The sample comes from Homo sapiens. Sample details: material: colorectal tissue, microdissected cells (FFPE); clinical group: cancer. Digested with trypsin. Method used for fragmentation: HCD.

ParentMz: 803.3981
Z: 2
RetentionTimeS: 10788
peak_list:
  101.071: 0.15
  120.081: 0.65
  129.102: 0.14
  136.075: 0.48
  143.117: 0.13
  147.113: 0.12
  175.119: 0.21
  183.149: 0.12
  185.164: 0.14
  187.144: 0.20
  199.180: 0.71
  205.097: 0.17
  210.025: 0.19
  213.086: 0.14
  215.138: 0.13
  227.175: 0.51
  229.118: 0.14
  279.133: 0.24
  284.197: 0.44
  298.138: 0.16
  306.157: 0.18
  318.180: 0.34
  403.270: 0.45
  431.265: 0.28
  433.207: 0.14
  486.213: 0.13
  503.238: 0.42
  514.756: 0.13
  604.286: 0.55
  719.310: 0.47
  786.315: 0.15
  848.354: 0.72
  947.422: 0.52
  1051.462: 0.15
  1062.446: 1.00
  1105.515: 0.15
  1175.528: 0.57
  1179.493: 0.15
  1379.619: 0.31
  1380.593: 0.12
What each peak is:
- 175.119: y1
- 503.238: y4
- 604.286: y5
- 719.310: y6
- 848.354: y7
- 947.422: y8
- 1062.446: y9
- 1175.528: y10
- 1379.619: y12
- 227.175: b2
- 284.197: b3
- 431.265: b4
- 486.213: y4-17
- 199.180: a2
- 403.270: a4
- 205.097: internal GF
- 229.118: internal LD
- 318.180: internal LGF
- 433.207: internal GFLD
- 120.081: imm F
Interpretation: LLGFLDVEN(deam)TPC(cam)AR 99%
Mods: deamidation on N9 and carbamidomethylation on C12; Formula: C70H112N18O23S; Calculated mass: 1604.7868 Da; Mass error: -3.2 ppm; Matched intensity: 72%; Bond coverage: 10 of 13; Protein: Cytochrome c oxidase assembly protein COX20, mitochondrial (COX20, Q5RI15); Residues: 18-31; Measured neutral mass: 1604.782 Da; Residues whose order the peaks leave open: P11-A13